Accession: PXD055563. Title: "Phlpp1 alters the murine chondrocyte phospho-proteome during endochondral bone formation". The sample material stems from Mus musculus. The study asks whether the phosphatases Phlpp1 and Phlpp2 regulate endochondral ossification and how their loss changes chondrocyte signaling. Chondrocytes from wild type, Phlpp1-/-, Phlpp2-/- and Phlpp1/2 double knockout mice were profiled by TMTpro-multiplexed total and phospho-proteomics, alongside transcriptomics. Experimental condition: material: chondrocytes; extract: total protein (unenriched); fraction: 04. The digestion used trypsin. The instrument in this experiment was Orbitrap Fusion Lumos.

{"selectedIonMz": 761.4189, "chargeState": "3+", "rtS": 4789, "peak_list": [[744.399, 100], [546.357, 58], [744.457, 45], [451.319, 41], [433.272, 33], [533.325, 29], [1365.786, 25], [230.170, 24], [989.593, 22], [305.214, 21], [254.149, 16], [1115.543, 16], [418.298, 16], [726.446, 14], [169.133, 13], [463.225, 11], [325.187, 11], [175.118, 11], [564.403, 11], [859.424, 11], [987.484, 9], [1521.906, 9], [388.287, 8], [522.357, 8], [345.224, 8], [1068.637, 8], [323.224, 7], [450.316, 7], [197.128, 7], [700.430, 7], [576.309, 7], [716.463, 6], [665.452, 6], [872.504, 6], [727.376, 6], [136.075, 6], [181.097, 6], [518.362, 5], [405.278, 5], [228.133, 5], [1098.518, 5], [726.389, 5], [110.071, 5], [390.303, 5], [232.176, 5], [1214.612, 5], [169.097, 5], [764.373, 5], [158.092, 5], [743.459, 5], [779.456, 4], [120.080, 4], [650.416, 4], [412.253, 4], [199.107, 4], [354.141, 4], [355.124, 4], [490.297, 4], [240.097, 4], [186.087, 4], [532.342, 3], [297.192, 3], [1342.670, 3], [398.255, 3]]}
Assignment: (+304.21)-QLPTPVGAVQQDPALSSNR (99%)
Mods: a TMTpro tag on the N-terminus | Chemical formula: C92[13C]7H165N27[15N]2O32 | Cleavages seen: 12 of 18 | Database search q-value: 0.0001 | From protein: Casein kinase I isoform gamma-3 (Csnk1g3, Q8C4X2) | Protein positions: 330-348
Assignments: y1-NH3 (158.092), int. PA (169.097), int. PV-CO (169.133), y1 (175.118), int. PT-H2O (181.097), int. PV (197.128), int. PT (199.107), int. VQ (228.133), int. PVG (254.149), intact tag (305.214), int. PVGA (325.187), a1 (405.278), b1 (433.272), y4 (463.225), a2 (518.362), b2 (546.357), y5 (576.309), a4 (716.463), y7-H2O (726.389), b4-H2O (726.446), y7-NH3 (727.376), y7 (744.399), b4 (744.457), y8 (859.424), y9 (987.484), b8 (1068.637), y10-NH3 (1098.518), y10 (1115.543), y11 (1214.612), y13 (1342.670)